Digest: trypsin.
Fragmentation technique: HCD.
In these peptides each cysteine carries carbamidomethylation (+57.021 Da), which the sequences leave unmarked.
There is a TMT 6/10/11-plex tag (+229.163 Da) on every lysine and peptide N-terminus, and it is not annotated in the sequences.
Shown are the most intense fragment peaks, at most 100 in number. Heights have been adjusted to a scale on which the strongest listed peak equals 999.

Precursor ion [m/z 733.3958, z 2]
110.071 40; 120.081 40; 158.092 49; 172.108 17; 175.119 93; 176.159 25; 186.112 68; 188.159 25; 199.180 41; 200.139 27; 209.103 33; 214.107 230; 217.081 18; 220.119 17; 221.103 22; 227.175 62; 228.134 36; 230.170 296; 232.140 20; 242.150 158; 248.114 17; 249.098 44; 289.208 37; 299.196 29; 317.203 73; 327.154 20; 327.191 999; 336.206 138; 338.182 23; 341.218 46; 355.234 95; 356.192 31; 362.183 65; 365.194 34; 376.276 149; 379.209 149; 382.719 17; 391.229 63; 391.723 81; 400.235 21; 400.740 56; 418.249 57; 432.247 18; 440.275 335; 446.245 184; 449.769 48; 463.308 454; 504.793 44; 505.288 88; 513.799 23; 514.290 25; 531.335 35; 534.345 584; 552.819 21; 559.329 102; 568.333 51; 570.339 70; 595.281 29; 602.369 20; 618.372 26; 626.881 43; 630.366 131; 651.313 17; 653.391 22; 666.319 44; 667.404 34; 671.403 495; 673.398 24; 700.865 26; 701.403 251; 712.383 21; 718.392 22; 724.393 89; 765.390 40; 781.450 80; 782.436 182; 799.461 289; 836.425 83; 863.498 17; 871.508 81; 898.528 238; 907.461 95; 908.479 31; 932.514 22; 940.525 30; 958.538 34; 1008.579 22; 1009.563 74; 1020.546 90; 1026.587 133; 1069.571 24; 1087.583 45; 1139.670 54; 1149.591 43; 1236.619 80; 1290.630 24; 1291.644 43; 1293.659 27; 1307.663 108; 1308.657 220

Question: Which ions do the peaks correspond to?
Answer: y1 at 175.12, y2 at 232.14, y3 at 379.21, y5 at 595.28, y6 at 666.32, y7 at 765.39, y8 at 836.43, y9 at 907.46, y10 at 1020.55, y11 at 1149.59, b1 at 317.20, b2 at 446.25, b3 at 559.33, b4 at 630.37, b5 at 701.40, b7 at 871.51, b8 at 958.54, b9 at 1087.58, y1-17 at 158.09, y3-17 at 362.18, b8-18 at 940.53, b9-18 at 1069.57, a1 at 289.21, a2 at 418.25, a3 at 531.34, a4 at 602.37, precursor-18^2+ at 724.39, internal AAV at 242.15, internal LAAV at 355.23, Imm-F at 120.08, cleaved tag at 230.17

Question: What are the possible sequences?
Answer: SELAAVASEFGR
Est. probability: 0.99

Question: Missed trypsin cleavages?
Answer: Missed sites: 0.

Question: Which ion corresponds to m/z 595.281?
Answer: m/z 595.281: y5, the last 5 residues (SEFGR), charge 1+.

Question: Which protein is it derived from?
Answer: E3 ubiquitin-protein ligase TRIM41 (TRIM41, Q8WV44, Homo sapiens), residues 308 to 319 (shared; other genes: 1).